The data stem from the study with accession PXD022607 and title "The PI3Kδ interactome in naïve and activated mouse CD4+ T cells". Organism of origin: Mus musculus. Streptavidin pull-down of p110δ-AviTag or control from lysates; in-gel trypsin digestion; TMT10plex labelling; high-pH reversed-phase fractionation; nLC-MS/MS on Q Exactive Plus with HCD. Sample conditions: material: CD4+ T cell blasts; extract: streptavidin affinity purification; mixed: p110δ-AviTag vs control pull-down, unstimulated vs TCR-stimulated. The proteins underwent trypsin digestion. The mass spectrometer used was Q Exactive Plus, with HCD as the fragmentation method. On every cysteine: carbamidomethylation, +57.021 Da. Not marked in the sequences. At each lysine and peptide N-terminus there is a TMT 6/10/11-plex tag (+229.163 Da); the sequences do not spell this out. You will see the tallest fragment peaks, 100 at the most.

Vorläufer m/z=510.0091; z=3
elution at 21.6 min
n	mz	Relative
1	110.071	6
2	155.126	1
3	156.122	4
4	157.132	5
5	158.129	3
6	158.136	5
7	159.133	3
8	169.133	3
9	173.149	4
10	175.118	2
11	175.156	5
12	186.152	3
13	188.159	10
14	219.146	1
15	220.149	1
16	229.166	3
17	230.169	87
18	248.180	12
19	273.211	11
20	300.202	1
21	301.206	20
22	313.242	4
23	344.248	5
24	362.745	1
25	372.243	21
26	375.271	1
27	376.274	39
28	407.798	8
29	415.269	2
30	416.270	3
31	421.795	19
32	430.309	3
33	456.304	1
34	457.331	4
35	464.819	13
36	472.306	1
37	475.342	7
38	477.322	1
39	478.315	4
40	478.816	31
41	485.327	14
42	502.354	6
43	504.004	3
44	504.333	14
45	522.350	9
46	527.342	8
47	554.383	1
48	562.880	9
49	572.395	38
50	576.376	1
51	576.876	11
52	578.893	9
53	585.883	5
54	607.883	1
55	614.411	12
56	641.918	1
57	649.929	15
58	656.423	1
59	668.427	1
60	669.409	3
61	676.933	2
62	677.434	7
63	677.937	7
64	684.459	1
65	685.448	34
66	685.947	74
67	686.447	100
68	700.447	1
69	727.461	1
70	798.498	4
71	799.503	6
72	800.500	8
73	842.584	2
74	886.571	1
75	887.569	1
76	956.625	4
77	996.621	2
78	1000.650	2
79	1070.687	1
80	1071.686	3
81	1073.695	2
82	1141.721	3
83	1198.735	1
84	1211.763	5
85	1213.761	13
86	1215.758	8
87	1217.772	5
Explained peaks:
376.274	y1 +K
475.342	y2 +V
572.395	y3 +P
522.350	y5(2+) +KN
578.893	y6(2+) +L
614.411	y7(2+) +A
301.206	b1 +A
372.243	b2 +A
485.327	b3 +L
842.584	b4 +K
421.795	b4(2+)
956.625	b5 +N
478.816	b5(2+)
527.342	b6(2+) +P
576.876	b7(2+) +V
554.383	y3-18
668.427	y4-18
669.409	y4-17
273.211	a1
344.248	a2
457.331	a3
504.004	prec-18(3+)
504.333	prec-17(3+)
472.306	int(KN)
656.423	int(ALKN)
230.169	tag ion
First choice: AALKNPVK, almost certain, 99%
PTMs: only the fixed ones; Formula: C62[13C]12H129N14[15N]3O16; Precursor mass error: -4.1 ppm; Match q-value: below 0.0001; Organism: Mus musculus; Neutral mass: 1527.005 Da; Order taken from the database: none